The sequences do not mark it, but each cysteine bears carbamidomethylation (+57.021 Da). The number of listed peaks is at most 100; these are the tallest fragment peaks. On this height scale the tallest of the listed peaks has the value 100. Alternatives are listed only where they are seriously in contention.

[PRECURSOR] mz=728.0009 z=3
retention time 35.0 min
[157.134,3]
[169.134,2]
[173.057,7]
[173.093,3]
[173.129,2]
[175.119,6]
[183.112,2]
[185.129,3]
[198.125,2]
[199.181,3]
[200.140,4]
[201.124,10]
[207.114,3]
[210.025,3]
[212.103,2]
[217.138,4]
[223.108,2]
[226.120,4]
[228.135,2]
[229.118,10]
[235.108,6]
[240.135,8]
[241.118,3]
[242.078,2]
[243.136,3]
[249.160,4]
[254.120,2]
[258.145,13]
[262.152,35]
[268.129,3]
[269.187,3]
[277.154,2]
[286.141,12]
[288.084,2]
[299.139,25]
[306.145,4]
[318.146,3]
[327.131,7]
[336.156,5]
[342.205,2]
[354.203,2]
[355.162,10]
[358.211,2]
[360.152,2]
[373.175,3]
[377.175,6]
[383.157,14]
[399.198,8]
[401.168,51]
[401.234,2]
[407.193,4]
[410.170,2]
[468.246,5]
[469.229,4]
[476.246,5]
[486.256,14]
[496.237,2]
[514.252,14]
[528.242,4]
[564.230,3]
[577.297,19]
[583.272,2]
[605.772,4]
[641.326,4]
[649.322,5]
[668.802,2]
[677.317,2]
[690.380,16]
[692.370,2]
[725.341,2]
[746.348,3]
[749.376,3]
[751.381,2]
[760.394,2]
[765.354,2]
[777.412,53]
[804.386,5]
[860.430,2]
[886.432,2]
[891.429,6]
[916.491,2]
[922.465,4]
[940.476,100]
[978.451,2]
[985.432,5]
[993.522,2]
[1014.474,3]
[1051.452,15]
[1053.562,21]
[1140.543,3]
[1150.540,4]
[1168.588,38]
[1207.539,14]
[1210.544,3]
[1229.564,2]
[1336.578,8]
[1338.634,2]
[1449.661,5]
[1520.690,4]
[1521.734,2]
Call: YYTAYALEGVCSYLEHDK
Probability correct: 99%
Modified residues: only the fixed ones; Formula: C99H140N22O32S; Theoretical neutral mass: 2180.9725 Da; Backbone bonds with an ion: 12 of 17; Observed mass: 2180.981 Da; Stretches of unproven order: T3-Y5, H16-K18
Annotation: a2 299.14, y8 1051.45, y10 1207.54, y11 1336.58, y3 399.20, b2 327.13, y7 891.43, y6 804.39, y12 1449.66, y5 641.33, y9 1150.54, y4 528.24, y13 1520.69, b9-H2O 1014.47, y12^2 725.34, y11^2 668.80, b3-H2O 410.17

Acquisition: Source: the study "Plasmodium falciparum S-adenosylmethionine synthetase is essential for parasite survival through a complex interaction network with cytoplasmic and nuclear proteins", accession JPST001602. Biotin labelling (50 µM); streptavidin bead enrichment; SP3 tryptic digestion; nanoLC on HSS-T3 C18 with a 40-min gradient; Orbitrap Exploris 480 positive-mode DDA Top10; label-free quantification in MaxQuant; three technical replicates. Experimental condition: organism: Plasmodium falciparum; strain: NF54; extract: streptavidin pull-down of biotinylated proteins; method: nanoLC-MS/MS Orbitrap Exploris 480 DDA positive mode. Digestion protease: trypsin. How were the ions fragmented? By HCD.